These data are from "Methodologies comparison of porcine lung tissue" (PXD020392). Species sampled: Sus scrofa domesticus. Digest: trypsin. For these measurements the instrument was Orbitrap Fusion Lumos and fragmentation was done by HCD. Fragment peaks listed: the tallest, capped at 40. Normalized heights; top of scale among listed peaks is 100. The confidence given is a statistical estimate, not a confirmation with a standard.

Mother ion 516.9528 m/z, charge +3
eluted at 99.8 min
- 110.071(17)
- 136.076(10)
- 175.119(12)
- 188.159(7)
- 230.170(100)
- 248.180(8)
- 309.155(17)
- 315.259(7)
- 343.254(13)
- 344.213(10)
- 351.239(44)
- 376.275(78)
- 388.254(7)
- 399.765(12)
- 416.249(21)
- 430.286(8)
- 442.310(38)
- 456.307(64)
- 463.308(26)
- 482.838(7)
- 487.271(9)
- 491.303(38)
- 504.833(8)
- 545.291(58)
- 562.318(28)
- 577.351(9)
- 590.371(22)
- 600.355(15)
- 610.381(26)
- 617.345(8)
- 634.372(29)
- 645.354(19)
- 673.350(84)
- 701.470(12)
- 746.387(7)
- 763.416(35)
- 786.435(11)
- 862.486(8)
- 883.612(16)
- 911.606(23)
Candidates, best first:
- (+229.16)-WEQIEGNSK(+229.16) (confidence 0.99)
Mods: a TMT 6/10/11-plex tag on the N-terminus and a TMT 6/10/11-plex tag on K9
Molecular formula: C63[13C]8H111N15[15N]2O21
Calculated monoisotopic mass: 1547.8350 Da
Error: +1.0 ppm
Intensity explained: 51%
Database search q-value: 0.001
Measured neutral mass: 1547.837 Da
Order not shown by the fragments: none
Fragment ions:
376.28: y1
463.31: y2
577.35: y3
634.37: y4
763.42: y5
416.25: b1
545.29: b2
673.35: b3
786.44: b4
617.35: y4-NH3
746.39: y5-NH3
388.25: a1
645.35: a3
230.17: cleaved tag